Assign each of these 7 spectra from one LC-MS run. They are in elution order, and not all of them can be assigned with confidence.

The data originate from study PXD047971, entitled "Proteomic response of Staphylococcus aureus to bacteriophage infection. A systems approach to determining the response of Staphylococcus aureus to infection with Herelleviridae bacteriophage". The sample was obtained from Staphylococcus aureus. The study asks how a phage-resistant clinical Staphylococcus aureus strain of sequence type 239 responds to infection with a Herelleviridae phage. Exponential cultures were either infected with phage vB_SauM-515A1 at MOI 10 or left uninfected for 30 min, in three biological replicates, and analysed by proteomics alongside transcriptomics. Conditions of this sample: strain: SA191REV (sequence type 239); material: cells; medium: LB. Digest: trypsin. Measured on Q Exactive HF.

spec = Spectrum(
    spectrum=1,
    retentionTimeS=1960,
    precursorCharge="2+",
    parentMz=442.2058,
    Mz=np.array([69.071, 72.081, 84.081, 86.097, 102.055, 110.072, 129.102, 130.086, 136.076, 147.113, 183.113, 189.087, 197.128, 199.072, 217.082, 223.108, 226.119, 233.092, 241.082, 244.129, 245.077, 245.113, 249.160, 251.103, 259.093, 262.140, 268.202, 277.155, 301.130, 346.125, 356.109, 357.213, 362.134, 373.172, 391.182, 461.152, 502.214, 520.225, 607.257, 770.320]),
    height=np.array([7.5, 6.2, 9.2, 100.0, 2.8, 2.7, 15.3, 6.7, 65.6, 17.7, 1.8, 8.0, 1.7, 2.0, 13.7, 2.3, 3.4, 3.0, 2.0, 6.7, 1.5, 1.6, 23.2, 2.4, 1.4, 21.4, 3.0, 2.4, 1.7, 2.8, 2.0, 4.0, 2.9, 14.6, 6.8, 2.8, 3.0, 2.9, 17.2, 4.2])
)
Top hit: IYSEEDK
Match confidence: 0.99
Monoisotopic mass: 882.3971 Da | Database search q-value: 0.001 | Protein match: DNA-directed RNA polymerase subunit alpha (rpoA, P66705) | Protein positions: 89-95
Fragment assignments: 84.08: immonium K-NH3, 86.10: immonium L/I, 102.06: immonium E, 129.10: y1-H2O, 130.09: y1-NH3, 136.08: immonium Y, 147.11: y1, 189.09: int(SE-CO), 199.07: int(SE-H2O), 217.08: int(SE), 223.11: int(YS-CO), 233.09: int(YS-H2O), 241.08: int(EE-H2O), 244.13: y2-H2O, 245.08: int(ED), 245.11: y2-NH3, 249.16: a2, 251.10: int(YS), 259.09: int(EE), 262.14: y2, 277.16: b2, 346.13: int(SEE), 373.17: y3-H2O, 391.18: y3, 461.15: int(SEED), 502.21: y4-H2O, 520.23: y4, 607.26: y5, 770.32: y6

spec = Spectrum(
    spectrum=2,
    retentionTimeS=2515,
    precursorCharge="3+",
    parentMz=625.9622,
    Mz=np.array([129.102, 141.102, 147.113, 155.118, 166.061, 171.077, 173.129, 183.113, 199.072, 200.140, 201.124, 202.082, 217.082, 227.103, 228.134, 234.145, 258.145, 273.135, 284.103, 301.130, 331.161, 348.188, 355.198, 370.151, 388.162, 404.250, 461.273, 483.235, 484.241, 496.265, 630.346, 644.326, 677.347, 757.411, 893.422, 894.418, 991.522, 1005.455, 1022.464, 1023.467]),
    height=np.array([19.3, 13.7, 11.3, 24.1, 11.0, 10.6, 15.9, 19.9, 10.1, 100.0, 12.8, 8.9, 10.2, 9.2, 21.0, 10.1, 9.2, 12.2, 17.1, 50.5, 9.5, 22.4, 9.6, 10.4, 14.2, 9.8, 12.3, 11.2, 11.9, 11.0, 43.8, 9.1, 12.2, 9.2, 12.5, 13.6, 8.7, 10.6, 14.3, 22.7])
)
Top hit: YHSIISNSDNDPEKEK
Match confidence: 0.90
Monoisotopic mass: 1874.8646 Da | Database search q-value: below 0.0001 | Protein match: Catabolite control protein A (ccpA, P67655) | Protein positions: 91-106
Fragment assignments: 129.10: y1-H2O, 147.11: y1, 258.15: y2-H2O, 273.14: a2, 301.13: b2, 355.20: int(PEK), 370.15: b3-H2O, 388.16: b3, 404.25: y3, 483.24: b4-H2O, 484.24: int(PEKE), 630.35: y5
Likely interfering peptide: NIESESEINSK/2 at m/z 625.30, with 228.13: b2, 234.15: y2, 348.19: y3, 461.27: y4, 677.35: y6, 893.42: y8, 1022.46: y9

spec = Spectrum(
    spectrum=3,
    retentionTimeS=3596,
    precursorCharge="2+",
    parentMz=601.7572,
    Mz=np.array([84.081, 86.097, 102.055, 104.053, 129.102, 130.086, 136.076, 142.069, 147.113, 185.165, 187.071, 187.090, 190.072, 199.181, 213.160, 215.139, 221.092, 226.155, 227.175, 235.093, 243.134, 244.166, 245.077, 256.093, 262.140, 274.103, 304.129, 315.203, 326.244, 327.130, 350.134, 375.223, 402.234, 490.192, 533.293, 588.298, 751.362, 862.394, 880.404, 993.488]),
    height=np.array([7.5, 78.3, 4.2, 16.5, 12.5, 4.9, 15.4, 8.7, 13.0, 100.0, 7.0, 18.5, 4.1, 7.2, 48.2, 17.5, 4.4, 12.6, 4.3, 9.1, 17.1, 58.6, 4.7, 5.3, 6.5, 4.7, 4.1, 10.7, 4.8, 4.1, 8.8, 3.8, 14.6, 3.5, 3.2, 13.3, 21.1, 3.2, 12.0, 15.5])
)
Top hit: MMDEYSALDK
Match confidence: 0.90
Monoisotopic mass: 1201.4995 Da | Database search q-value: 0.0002 | Protein match: NAD-specific glutamate dehydrogenase (gluD, Q99VD0) | Protein positions: 157-166
Fragment assignments: 84.08: immonium K-NH3, 86.10: immonium L/I, 102.06: immonium E, 104.05: immonium M, 129.10: y1-H2O, 130.09: y1-NH3, 136.08: immonium Y, 147.11: y1, 235.09: a2, 245.08: b2-H2O, 262.14: y2, 375.22: y3, 533.29: y5

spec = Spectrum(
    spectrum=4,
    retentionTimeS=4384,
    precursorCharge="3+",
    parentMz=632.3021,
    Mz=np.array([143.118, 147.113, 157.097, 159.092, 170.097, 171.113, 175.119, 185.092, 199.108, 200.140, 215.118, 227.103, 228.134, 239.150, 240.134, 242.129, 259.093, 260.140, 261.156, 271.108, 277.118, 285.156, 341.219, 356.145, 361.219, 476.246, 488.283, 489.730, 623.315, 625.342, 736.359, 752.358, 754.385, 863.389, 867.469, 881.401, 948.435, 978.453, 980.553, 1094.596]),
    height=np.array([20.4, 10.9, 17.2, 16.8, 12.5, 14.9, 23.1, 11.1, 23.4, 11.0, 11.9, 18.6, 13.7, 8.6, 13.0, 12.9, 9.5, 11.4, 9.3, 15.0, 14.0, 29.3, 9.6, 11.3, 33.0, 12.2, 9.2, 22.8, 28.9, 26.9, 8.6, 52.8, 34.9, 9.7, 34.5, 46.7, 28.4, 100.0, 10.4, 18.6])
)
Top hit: SPFEMVQKPDMLESEK
Match confidence: 0.90
Monoisotopic mass: 1893.8852 Da | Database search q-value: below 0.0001
Fragment assignments: 147.11: y1, 157.10: a2, 185.09: b2, 736.36: y6, 948.44: y8
Likely interfering peptide: AVNLLEHLAER/2 at m/z 632.85, with 171.11: b2, 175.12: y1, 285.16: b3, 488.28: y4, 625.34: y5, 754.39: y6, 867.47: y7, 980.55: y8, 1094.60: y9

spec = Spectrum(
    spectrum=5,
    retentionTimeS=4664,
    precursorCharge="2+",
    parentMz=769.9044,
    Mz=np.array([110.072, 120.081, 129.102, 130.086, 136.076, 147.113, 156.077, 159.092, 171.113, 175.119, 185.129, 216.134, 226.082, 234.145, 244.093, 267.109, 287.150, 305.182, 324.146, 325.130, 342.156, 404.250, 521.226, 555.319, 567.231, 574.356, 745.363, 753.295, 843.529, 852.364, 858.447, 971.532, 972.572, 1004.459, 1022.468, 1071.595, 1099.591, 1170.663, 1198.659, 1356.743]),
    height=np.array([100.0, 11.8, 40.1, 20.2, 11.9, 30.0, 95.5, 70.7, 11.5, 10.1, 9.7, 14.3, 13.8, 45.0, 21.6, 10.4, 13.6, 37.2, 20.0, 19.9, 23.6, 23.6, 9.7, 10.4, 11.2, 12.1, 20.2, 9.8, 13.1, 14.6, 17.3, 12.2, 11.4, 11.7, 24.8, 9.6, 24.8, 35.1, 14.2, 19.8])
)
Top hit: ENWHEGVLGIVASK
Match confidence: 0.99
Monoisotopic mass: 1537.7889 Da | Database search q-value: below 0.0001
Fragment assignments: 110.07: immonium H, 129.10: y1-H2O, 130.09: y1-NH3, 147.11: y1, 159.09: immonium W, 171.11: int(LG), 216.13: y2-H2O, 226.08: b2-H2O, 234.15: y2, 244.09: b2, 267.11: int(HE), 305.18: y3, 324.15: int(WH), 404.25: y4, 555.32: y11 2+, 567.23: b4, 574.36: y6, 753.30: b6, 843.53: y9, 852.36: b7, 972.57: y10, 1004.46: b9-H2O, 1022.47: b9

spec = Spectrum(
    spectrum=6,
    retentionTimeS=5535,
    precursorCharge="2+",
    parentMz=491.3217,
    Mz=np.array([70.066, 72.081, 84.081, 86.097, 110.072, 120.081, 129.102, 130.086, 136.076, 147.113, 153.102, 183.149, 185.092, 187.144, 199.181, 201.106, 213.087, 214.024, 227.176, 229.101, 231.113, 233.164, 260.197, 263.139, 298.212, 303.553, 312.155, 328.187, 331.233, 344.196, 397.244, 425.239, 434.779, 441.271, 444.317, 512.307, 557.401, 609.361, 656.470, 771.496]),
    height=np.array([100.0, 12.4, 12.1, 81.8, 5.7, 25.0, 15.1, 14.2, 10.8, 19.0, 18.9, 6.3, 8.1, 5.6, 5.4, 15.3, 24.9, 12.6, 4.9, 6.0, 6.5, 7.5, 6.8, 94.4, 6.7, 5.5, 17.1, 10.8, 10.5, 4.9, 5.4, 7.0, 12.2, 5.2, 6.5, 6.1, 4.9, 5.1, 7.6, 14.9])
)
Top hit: LPDVILALK
Match confidence: 0.99
Monoisotopic mass: 980.6270 Da | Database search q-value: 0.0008
Fragment assignments: 70.07: immonium P, 72.08: immonium V, 84.08: immonium K-NH3, 86.10: immonium L/I, 129.10: y1-H2O, 130.09: y1-NH3, 147.11: y1, 183.15: a2, 185.09: int(PD-CO), 199.18: int(IL-CO), 213.09: int(PD), 227.18: int(IL), 260.20: y2, 298.21: int(ILA), 312.16: int(PDV), 328.19: int(DVI), 331.23: y3, 397.24: a4, 425.24: b4, 434.78: y8 2+, 441.27: int(DVIL), 444.32: y4, 557.40: y5, 609.36: int(PDVILA), 656.47: y6, 771.50: y7

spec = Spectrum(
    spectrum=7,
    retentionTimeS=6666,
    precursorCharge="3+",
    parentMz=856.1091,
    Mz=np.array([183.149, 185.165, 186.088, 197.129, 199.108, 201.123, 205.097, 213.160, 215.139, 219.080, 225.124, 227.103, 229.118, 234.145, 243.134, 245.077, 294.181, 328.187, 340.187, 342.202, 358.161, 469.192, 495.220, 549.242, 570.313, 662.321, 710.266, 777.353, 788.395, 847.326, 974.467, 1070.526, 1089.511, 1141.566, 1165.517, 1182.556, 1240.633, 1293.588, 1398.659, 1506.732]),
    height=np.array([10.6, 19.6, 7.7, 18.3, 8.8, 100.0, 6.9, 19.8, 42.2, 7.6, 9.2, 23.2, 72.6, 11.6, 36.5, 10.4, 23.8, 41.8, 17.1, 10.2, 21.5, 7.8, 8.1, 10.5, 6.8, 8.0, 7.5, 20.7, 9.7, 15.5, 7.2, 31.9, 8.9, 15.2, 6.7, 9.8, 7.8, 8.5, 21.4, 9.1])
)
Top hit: LPEIANVFGVKPLDLIHDMDDSK
Match confidence: 0.60
Fragment assignments: 183.15: a2, 234.15: y2, 340.19: b3, 710.27: y6, 847.33: y7, 1398.66: y12
Likely interfering peptide: DIVLELEDMGFDIEASHHEVAPGQHEIDFK/4 at m/z 855.90, with 229.12: b2, 294.18: y2, 328.19: b3, 570.31: b5, 788.40: y6, 1070.53: y9, 1141.57: y10, 1240.63: y11, 1506.73: y13